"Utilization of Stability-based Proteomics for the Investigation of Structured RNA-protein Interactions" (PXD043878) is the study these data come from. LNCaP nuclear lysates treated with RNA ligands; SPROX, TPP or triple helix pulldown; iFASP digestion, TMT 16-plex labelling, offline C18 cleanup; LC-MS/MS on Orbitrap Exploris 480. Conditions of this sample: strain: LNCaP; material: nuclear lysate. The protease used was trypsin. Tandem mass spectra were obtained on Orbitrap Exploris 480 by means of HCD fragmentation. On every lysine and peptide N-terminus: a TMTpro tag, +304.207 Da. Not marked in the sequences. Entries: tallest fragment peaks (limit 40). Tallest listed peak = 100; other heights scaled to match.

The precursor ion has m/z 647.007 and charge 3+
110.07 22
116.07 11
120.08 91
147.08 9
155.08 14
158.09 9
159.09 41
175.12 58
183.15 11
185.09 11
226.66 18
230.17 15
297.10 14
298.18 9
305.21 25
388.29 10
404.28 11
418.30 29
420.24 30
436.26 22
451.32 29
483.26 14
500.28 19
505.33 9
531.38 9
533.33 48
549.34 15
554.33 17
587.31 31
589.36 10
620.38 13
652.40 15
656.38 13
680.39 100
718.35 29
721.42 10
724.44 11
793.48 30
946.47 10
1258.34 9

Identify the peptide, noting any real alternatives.
DLFIEADLMSPLDR (near certain)

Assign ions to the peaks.
120.08 immonium F, 158.09 y1-NH3, 175.12 y1, 185.09 internal-SP, 298.18 internal-SPL, 305.21 whole tag, 420.24 b1, 483.26 y4-NH3, 500.28 y4, 505.33 a2, 533.33 b2, 587.31 y5, 652.40 a3, 680.39 b3, 718.35 y6, 793.48 b4, 946.47 y8

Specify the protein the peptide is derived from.
Vacuolar protein sorting-associated protein 33B (VPS33B, Q9H267), residues 38 to 51.

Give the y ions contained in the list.
y1, y4, y5, y6 and y8.